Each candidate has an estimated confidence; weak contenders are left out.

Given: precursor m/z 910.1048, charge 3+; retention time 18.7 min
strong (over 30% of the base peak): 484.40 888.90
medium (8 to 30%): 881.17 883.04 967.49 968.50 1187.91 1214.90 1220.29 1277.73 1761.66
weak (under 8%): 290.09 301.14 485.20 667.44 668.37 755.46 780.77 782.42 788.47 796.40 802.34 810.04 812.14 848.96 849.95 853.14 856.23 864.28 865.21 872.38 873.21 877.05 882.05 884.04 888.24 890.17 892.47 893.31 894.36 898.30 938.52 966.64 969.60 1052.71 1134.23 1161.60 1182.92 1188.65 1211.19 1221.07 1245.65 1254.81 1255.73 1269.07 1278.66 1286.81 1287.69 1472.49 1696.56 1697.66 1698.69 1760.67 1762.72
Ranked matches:
- [TMT6plex]-APK[TMT6plex]PDGP[Oxidation]GGGPGGSHMGGN[Deamidated]YGDDR, probability 0.50
- [TMT6plex]-APK[TMT6plex]PDGPGGGP[Oxidation]GGSHMGGN[Deamidated]YGDDR, probability 0.25
- something else, probability 0.25
Peak assignments for the leading candidate:
290.09: y2
796.40: y17++
853.14: y18++
1761.66: y19
881.17: y19++
1214.90: y23++
810.04: y23+++
301.14: b1
755.46: b3
967.49: b5
484.40: b5++
1220.29: b22++
1277.73: b23++
1211.19: b22-H2O++
968.50: b5 iso1
1762.72: y19 iso1

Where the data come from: The sample was sourced from Homo sapiens. Digestion enzyme: trypsin. Acquired on Orbitrap Fusion with CID. Fragment tolerance: 0.5 m/z.